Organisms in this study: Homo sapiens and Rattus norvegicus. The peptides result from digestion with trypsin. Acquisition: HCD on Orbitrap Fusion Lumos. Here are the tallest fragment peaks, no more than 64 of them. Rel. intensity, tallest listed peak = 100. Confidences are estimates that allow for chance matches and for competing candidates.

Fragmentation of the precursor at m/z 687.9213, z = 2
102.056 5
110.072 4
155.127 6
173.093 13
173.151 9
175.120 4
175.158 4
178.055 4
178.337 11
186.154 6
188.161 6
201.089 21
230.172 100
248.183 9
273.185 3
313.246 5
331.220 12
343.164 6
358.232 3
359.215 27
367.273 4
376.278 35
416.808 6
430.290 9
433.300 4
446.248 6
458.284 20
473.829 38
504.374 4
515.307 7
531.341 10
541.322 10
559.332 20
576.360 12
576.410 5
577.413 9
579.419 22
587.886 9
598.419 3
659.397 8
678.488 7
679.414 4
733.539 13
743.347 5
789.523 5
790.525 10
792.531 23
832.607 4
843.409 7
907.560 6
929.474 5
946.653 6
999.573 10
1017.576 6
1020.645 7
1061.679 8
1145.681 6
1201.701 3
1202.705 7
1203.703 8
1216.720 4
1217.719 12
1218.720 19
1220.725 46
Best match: AEIDNVK[TMT6plex]K[TMT6plex] [high]
Formula: C55[13C]8H109N13[15N]2O18
Calculated mass: 1373.8284 Da
Precursor error: -0.3 ppm
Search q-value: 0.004
Source protein: Keratin, type II cytoskeletal 5 (KRT5, P13647)
Residues: 398-405
Residues the ladder does not order: A1-E2
Assigned peaks:
102.056 5 imm(E)
110.072 4 ?
155.127 6 ?
173.093 13 a2
173.151 9 ?
175.120 4 ?
175.158 4 ?
178.055 4 ?
178.337 11 ?
186.154 6 ?
188.161 6 ?
201.089 21 b2
230.172 100 tag ion
248.183 9 ?
273.185 3 ?
313.246 5 ?
331.220 12 ?
343.164 6 internal IDN
358.232 3 ?
359.215 27 ?
367.273 4 ?
376.278 35 y1
416.808 6 ?
430.290 9 ?
433.300 4 ?
446.248 6 ?
458.284 20 ?
473.829 38 y4++
504.374 4 ?
515.307 7 ?
531.341 10 y5++
541.322 10 ?
559.332 20 ?
576.360 12 ?
576.410 5 ?
577.413 9 ?
579.419 22 ?
587.886 9 y6++
598.419 3 ?
659.397 8 ?
678.488 7 ?
679.414 4 precursor-NH3++
733.539 13 y2
743.347 5 ?
789.523 5 ?
790.525 10 ?
792.531 23 ?
832.607 4 y3
843.409 7 ?
907.560 6 ?
929.474 5 ?
946.653 6 y4
999.573 10 b7
1017.576 6 ?
1020.645 7 ?
1061.679 8 y5
1145.681 6 ?
1201.701 3 ?
1202.705 7 ?
1203.703 8 ?
1216.720 4 ?
1217.719 12 ?
1218.720 19 ?
1220.725 46 ?